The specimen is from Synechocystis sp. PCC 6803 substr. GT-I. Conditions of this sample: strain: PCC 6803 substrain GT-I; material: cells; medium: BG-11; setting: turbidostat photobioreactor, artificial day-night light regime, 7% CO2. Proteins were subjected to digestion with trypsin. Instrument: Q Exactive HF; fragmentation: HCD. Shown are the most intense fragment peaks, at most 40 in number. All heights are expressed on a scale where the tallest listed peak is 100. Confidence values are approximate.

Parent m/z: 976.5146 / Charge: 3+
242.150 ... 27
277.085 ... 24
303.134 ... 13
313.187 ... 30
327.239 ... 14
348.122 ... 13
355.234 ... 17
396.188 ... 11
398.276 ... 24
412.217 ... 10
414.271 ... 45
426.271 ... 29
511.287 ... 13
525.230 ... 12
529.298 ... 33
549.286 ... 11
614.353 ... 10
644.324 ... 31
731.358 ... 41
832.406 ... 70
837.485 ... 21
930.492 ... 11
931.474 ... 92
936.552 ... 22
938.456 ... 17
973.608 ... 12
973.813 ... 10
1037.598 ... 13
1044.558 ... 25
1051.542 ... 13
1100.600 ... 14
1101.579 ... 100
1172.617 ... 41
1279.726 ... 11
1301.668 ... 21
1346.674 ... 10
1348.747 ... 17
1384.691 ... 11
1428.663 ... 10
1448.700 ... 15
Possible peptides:
#1 LAGLAPNTVVTLESLM[Oxidation]EAGIVTSN[Deamidated]DGPLK, very strong
Modifications: oxidation on M16 and deamidation on N24
Calculated monoisotopic mass: 2926.5209 Da
Error: +0.4 ppm
Cleavages seen: 18 of 28
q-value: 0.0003
Protein: Large ribosomal subunit protein uL15 (rplO, P73303)
Organism: Synechocystis sp.
Peak labels: 414.271 [y4+], 529.298 [y5+], 644.324 [y6+], 731.358 [y7+], 832.406 [y8+], 931.474 [y9+], 1044.558 [y10+], 1101.579 [y11+], 1172.617 [y12+], 1301.668 [y13+], 1448.700 [y14+], 242.150 [b3+], 355.234 [b4+], 426.271 [b5+], 837.485 [b9+], 936.552 [b10+], 1037.598 [b11+], 1279.726 [b13+], 511.287 [y5-H2O+], 1384.691 [y14-CH4SO+], 1348.747 [b14-H2O+], 327.239 [a4+], 398.276 [a5+], 277.085 [M[Oxidation]E internal], 313.187 [AGLA internal], 348.122 [M[Oxidation]EA internal], 412.217 [PNTV internal]